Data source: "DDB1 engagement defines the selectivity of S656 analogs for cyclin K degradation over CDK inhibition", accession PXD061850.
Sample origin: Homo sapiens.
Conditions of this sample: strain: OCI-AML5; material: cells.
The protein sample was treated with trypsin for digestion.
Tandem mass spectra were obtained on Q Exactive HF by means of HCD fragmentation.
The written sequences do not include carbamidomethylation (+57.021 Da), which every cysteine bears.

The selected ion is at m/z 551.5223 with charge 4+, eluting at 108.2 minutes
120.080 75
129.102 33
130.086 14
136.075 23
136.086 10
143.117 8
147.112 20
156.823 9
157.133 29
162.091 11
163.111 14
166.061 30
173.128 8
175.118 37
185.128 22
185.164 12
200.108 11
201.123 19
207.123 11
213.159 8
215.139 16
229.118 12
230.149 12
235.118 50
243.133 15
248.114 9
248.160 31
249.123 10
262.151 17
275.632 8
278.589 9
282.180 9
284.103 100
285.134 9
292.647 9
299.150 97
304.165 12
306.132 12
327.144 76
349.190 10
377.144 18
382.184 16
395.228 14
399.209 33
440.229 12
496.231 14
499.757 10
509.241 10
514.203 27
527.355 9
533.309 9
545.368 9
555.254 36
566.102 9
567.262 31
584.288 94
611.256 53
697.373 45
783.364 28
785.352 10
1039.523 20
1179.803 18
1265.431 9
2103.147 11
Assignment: [+26.0157]-YHIDLDPHFNDILGQHSR, probability 0.85
Modifications: an acetaldehyde adduct on the N-terminus
Error: -0.3 ppm
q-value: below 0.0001
Protein match: Casein kinase II subunit alpha' (CSNK2A2, P19784)
Protein positions: 262-279
Taxon: Homo sapiens
Observed mass: 2202.060 Da
Residues whose order the peaks leave open: Y1-H2, L5-D6, P7-H8, N10-I12, G14-Q15
Peak assignments: {"120.080": "Imm-F", "136.075": "Imm-Y", "162.091": "a1+", "175.118": "y1+", "200.108": "y3++", "201.123": "ID-CO internal", "207.123": "PH-CO internal", "229.118": "ID internal", "235.118": "PH internal", "262.151": "y2+", "285.134": "HF internal", "292.647": "y5++", "299.150": "a2+", "327.144": "b2+", "349.190": "y6++", "377.144": "FND internal", "382.184": "y3-NH3+", "399.209": "y3+", "440.229": "b3+", "496.231": "PHFN internal", "509.241": "b8++", "514.203": "HFND internal", "555.254": "b4+", "567.262": "y5-NH3+", "584.288": "y5+", "611.256": "PHFND internal", "697.373": "y6+", "783.364": "b6+", "1039.523": "y9+"}